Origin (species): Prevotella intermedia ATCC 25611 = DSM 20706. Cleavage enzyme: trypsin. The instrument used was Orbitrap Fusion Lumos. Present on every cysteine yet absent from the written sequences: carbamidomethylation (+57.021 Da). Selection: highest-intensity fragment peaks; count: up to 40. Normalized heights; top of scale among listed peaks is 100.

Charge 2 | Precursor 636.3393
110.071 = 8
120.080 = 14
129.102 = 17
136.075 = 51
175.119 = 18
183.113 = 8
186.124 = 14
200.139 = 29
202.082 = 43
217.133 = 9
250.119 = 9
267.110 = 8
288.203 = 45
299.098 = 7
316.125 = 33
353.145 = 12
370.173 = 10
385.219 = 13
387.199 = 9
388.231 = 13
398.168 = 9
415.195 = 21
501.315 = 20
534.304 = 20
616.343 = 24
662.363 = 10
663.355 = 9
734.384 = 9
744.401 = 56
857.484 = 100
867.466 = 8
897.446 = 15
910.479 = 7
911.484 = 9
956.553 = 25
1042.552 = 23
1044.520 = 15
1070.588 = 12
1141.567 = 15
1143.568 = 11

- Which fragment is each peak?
  y(1) at 175.119 | b(2) at 202.082 | b(3)-NH3 at 299.098 | b(3) at 316.125 | a(4) at 387.199 | y(3) at 388.231 | b(4)-NH3 at 398.168 | b(4) at 415.195 | y(4) at 501.315 | y(5) at 616.343 | y(6) at 744.401 | y(7) at 857.484 | y(8) at 956.553 | y(9) at 1070.588

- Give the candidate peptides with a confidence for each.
  SNNVIQDIVNR
Confidence: almost certain
Also possible: none found
Likely interfering peptide: KPFYAPYDIR (2+), giving y(2) at 288.203 | y(6) at 734.384 | y(7) at 897.446 | y(8) at 1044.520 | y(9) at 1141.567